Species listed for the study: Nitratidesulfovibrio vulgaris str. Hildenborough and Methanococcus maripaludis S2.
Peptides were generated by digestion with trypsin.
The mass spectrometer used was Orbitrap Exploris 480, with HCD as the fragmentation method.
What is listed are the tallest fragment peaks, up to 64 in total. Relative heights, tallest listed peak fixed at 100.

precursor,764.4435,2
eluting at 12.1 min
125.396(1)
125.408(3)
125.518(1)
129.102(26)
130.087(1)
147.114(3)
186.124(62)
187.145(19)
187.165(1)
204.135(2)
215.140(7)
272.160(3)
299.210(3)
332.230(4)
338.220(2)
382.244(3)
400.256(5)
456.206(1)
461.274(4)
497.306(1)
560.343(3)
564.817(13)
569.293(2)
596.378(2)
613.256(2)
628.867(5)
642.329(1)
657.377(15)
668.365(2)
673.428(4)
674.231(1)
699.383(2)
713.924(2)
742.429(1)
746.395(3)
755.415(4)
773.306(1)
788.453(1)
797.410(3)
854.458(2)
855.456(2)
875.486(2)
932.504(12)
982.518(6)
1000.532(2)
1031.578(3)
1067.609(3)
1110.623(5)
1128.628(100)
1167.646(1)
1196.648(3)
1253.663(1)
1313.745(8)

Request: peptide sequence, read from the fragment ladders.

The precursor at m/z 764.4435 with charge 2+ has a neutral mass of 1526.872 Da.

Reading from the C-terminal end, the y series starts at water plus a proton (19.018):
y1 147.114: +128.096 = K
y3 332.230: +185.116 = a gap that may be G + K (this step gives no order)
y4 461.274: +129.044 = E
y5 560.343: +99.069 = V
y6 673.428: +113.085 = L/I
y7 788.453: +115.025 = D
y8 875.486: +87.033 = S
y9 932.504: +57.018 = G
y10 1031.578: +99.074 = V
y11 1128.628: +97.050 = P
y13 1313.745: +185.117 = a gap that may be G + K (this step gives no order)
Difference between MH+ and the last y ion: 214.13 = a gap that may be L/I + T (this step gives no order)

b ions, from the N-terminus, starting at a proton (1.007):
b2 215.140: +214.133 = a gap that may be L/I + T (this step gives no order)
b3 272.160: +57.020 = G
b4 400.256: +128.096 = K
b5 497.306: +97.050 = P
b6 596.378: +99.072 = V
b? 855.456: +259.078 = an unassigned stretch
b? 1067.609: +212.153 = a gap that may be L/I + V (this step gives no order)
b? 1196.648: +129.039 = E
b? 1253.663: +57.015 = G
From the last b ion to the whole peptide (MH+, less water): 256.21 = tentatively K + K

b 1253.663 plus y 147.114 differs from the neutral mass plus two protons by 128.11 = K

Sequence with mass gaps: <gap 214.133>GKPVGSDLVEGKK. Any L could be I.

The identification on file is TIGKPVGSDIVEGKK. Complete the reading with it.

214.133 = TI (calculated 214.132)
The whole peptide comes to 1526.867 Da, against 1526.872 measured.

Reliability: firm
Explained peaks:
* 129.102 = y1-H2O
* 130.087 = y1-NH3
* 147.114 = y1
* 186.124 = internal-GK
* 187.145 = a2
* 215.140 = b2
* 272.160 = b3
* 299.210 = internal-IGK
* 332.230 = y3
* 382.244 = b4-H2O
* 400.256 = b4
* 461.274 = y4
* 497.306 = b5
* 560.343 = y5
* 564.817 = y11²⁺
* 569.293 = internal-PVGSDI
* 596.378 = b6
* 628.867 = y12²⁺
* 657.377 = y13²⁺
* 673.428 = y6
* 713.924 = y14²⁺
* 788.453 = y7
* 855.456 = b9
* 875.486 = y8
* 932.504 = y9
* 1031.578 = y10
* 1067.609 = b11
* 1110.623 = y11-H2O
* 1128.628 = y11
* 1196.648 = b12
* 1253.663 = b13
* 1313.745 = y13